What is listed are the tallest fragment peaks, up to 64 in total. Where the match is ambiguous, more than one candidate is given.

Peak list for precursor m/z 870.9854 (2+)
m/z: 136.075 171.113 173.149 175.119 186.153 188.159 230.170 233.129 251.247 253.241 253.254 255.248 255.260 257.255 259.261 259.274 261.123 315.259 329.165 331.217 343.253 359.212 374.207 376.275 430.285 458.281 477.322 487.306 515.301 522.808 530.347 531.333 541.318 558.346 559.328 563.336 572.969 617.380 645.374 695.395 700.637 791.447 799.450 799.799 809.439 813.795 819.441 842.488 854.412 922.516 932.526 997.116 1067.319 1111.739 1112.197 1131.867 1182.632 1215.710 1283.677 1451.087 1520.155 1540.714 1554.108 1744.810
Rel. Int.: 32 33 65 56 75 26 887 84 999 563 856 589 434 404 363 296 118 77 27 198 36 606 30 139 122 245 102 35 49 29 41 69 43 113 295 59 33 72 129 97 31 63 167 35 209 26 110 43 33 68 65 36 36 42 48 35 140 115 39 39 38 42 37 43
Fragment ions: 376.275: y1, 477.322: y2, 695.395: y4, 809.439: y5, 922.516: y6, 1182.632: y8, 1283.677: y9, 359.212: b1, 458.281: b2, 559.328: b3, 819.441: b5, 932.526: b6, 541.318: b3-H2O, 331.217: a1, 430.285: a2, 531.333: a3, 791.447: a5, 374.207: internal PYI, 136.075: immonium Y, 230.170: whole tag
Top hit: (+229.16)-EVTPYINSMTK(+229.16)
Certainty: 0.99
Mods: a TMT 6/10/11-plex tag on the N-terminus and a TMT 6/10/11-plex tag on K11
Calculated mass: 1739.9534 Da
Matched intensity: 35%
Protein's organism: Mytilus galloprovincialis
Measured neutral mass: 1739.956 Da
Peptide ends: one end was not made by the enzyme
Stretches of unproven order: P4-Y5, S8-M9

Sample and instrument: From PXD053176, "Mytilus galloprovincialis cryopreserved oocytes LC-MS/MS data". organism=Mytilus galloprovincialis. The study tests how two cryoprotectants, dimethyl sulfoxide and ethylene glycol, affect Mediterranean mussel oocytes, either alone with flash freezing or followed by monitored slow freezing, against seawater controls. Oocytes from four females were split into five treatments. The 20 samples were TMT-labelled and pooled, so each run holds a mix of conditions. The sample: material: oocytes; multiplexed conditions: seawater control, DMSO 1.5 M, ethylene glycol 1.5 M, each cryoprotectant with flash freezing or monitored slow freezing; fraction: 5. Cleavage enzyme: trypsin. Data acquired on LTQ Orbitrap Elite.